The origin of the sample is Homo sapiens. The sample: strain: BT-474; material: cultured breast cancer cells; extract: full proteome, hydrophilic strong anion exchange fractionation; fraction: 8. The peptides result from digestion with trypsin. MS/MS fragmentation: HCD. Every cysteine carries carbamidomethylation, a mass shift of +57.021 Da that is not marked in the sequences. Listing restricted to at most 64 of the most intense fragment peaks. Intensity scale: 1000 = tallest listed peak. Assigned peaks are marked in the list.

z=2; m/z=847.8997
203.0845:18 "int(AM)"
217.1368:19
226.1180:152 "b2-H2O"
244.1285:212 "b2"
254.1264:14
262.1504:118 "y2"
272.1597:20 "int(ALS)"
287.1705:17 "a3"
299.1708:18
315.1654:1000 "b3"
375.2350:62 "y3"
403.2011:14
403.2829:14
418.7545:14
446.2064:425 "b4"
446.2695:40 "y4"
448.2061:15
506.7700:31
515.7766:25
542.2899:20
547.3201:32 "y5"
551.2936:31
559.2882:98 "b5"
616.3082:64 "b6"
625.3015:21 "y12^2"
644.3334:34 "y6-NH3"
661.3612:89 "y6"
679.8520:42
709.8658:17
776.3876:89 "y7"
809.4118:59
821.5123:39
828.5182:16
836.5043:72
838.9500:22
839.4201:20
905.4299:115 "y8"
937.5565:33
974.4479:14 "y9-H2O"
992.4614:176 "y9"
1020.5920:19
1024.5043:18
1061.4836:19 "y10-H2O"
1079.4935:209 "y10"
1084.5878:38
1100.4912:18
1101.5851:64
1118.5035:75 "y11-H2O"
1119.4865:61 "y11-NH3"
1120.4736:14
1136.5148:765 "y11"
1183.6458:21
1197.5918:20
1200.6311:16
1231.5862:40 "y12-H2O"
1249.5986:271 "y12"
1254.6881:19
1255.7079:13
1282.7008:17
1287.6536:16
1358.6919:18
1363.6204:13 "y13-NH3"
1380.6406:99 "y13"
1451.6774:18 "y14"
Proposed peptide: (+43.01)-SLAMLGSSEDNTALSR [0.99]
PTMs: carbamylation on the N-terminus
Elemental formula: C67H115N21O28S
Monoisotopic mass: 1693.7941 Da
Mass error: -5.5 ppm
Explained intensity: 84%
Protein match: Sorting nexin-1 (SNX1, Q13596)
Location: 350-365
Residues whose order the peaks leave open: S1-L2, S15-R16